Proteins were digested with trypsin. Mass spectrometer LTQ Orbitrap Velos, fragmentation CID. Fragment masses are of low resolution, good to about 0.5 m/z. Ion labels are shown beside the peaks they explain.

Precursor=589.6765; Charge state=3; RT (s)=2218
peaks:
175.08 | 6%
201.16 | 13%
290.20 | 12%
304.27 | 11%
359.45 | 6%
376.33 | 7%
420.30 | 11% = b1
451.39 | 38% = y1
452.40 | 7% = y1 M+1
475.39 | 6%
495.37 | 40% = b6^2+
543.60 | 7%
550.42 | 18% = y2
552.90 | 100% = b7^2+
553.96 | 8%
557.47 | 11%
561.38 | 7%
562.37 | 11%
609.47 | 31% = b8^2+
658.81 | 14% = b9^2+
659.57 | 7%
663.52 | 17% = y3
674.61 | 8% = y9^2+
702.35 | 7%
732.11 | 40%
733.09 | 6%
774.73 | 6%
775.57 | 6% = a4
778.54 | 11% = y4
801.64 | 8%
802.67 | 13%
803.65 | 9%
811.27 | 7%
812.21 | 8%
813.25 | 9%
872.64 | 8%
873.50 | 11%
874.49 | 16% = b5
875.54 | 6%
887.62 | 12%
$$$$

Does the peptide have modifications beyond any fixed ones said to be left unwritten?
Yes; an iTRAQ 8-plex tag on the N-terminus and an iTRAQ 8-plex tag on K10.

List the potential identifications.
(itraq8)-DRVQADDLVK(itraq8) - 0.99

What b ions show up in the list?
b1, b5, b6, b7, b8 and b9.

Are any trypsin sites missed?
Uncut after R2; total 1.